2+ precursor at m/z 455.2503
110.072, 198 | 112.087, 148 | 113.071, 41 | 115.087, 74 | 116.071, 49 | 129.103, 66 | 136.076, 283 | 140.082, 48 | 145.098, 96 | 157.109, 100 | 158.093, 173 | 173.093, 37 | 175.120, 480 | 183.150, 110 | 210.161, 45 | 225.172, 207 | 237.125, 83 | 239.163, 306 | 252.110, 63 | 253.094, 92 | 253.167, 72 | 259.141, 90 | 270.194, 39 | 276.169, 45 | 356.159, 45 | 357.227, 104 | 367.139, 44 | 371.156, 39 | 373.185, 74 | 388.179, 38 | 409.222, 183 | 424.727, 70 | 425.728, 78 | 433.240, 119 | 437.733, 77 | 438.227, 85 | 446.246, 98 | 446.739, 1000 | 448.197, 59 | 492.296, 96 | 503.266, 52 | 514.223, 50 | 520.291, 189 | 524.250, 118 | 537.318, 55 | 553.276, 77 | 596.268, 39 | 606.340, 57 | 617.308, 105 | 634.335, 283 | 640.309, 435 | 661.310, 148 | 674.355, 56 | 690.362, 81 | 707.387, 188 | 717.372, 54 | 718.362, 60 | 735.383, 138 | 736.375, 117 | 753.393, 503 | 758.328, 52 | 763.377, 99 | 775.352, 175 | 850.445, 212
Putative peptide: RLSYNTR (0.99)
Mods: none; Chemical formula: C38H64N14O12; Calculated mass: 908.4828 Da; Backbone bonds with an ion: 6 of 6; Measured neutral mass: 908.486 Da; Residues whose order the peaks leave open: none
Interpreted peaks:
110.072, 198 ? | 112.087, 148 Imm-R-NH3 | 113.071, 41 ? | 115.087, 74 ? | 116.071, 49 ? | 129.103, 66 ? | 136.076, 283 Imm-Y | 140.082, 48 ? | 145.098, 96 ? | 157.109, 100 y1-H2O+ | 158.093, 173 y1-NH3+ | 173.093, 37 ? | 175.120, 480 y1+ | 183.150, 110 ? | 210.161, 45 ? | 225.172, 207 ? | 237.125, 83 ? | 239.163, 306 ? | 252.110, 63 ? | 253.094, 92 ? | 253.167, 72 b2-NH3+ | 259.141, 90 y2-NH3+ | 270.194, 39 b2+ | 276.169, 45 y2+ | 356.159, 45 ? | 357.227, 104 b3+ | 367.139, 44 ? | 371.156, 39 ? | 373.185, 74 y3-NH3+ | 388.179, 38 ? | 409.222, 183 ? | 424.727, 70 ? | 425.728, 78 ? | 433.240, 119 ? | 437.733, 77 ? | 438.227, 85 ? | 446.246, 98 precursor-H2O++ | 446.739, 1000 precursor-NH3++ | 448.197, 59 ? | 492.296, 96 a4+ | 503.266, 52 b4-NH3+ | 514.223, 50 ? | 520.291, 189 b4+ | 524.250, 118 ? | 537.318, 55 ? | 553.276, 77 y4+ | 596.268, 39 ? | 606.340, 57 a5+ | 617.308, 105 b5-NH3+ | 634.335, 283 b5+ | 640.309, 435 y5+ | 661.310, 148 ? | 674.355, 56 ? | 690.362, 81 ? | 707.387, 188 a6+ | 717.372, 54 b6-H2O+ | 718.362, 60 b6-NH3+ | 735.383, 138 b6+ | 736.375, 117 ? | 753.393, 503 y6+ | 758.328, 52 ? | 763.377, 99 ? | 775.352, 175 ? | 850.445, 212 ?

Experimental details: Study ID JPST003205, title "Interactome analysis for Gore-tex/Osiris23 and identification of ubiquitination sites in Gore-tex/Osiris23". Taxon: Drosophila melanogaster. The study asks how the ER protein Gore-tex/Osiris23 (Gox) drives nanopore formation in Drosophila olfactory hair cuticle through ER-phagy and endocytosis. Affinity purification mass spectrometry of tagged Gox expressed in S2 cells was used to find interacting proteins, and a PTM analysis mapped Gox ubiquitination sites. S2 cells transfected with HA- or Flag-tagged Gox; RIPA lysis; immunoprecipitation with antibody magnetic beads; digestion; nanoLC C18 with LTQ-Orbitrap Velos Pro (CID, experiment 1) or Orbitrap Eclipse with Aurora column (HCD, experiments 2-3), data-dependent. Recorded for this sample: strain: Schneider 2 (S2) cells; material: cultured cells; medium: Sf-900II serum-free medium. Digestion: trypsin.